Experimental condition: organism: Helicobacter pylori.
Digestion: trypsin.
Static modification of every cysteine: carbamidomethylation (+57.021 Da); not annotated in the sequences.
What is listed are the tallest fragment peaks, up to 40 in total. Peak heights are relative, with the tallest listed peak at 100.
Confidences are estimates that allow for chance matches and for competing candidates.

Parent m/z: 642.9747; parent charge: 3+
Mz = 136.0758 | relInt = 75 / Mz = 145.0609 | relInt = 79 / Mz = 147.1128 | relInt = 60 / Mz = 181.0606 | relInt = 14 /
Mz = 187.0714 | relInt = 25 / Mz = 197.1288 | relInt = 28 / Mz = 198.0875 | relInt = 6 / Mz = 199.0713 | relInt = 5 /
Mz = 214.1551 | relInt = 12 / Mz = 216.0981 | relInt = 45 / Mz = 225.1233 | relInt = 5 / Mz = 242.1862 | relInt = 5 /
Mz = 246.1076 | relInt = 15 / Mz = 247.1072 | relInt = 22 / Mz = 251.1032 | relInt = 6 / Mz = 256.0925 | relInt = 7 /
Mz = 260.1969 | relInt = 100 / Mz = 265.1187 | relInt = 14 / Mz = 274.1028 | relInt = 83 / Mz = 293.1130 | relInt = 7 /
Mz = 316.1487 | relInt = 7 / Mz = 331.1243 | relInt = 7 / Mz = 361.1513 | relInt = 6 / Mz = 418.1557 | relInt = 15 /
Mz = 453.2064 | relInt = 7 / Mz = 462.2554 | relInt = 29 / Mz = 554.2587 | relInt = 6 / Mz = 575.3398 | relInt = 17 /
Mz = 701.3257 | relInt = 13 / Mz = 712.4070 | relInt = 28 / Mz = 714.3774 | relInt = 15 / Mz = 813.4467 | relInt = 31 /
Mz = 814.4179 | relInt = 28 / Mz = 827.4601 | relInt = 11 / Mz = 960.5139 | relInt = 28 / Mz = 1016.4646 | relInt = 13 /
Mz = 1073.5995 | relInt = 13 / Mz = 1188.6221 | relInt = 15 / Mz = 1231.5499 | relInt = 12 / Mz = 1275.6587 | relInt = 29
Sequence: SGEYSQSDLFTHISDIK
Est. probability: 50%
Alternatives: SGEYSQSDIFTHISDIK (50%)
Ions assigned, assuming the first: 260.1969 -> y2; 274.1028 -> b3; 145.0609 -> b2; 136.0758 -> Y immonium; 147.1128 -> y1; 216.0981 -> SQ internal; 813.4467 -> y7; 1275.6587 -> y11; 462.2554 -> y4; 960.5139 -> y8; 187.0714 -> GE internal; 575.3398 -> y5; 1188.6221 -> y10; 418.1557 -> SQSD internal; 246.1076 -> a3; 265.1187 -> EY-CO internal; 1073.5995 -> y9; 331.1243 -> QSD internal; 293.1130 -> EY internal; 316.1487 -> SDL internal; 256.0925 -> b3-H2O; 453.2064 -> HISD internal; 198.0875 -> SQ-H2O internal; 251.1032 -> YS internal; 242.1862 -> y2-H2O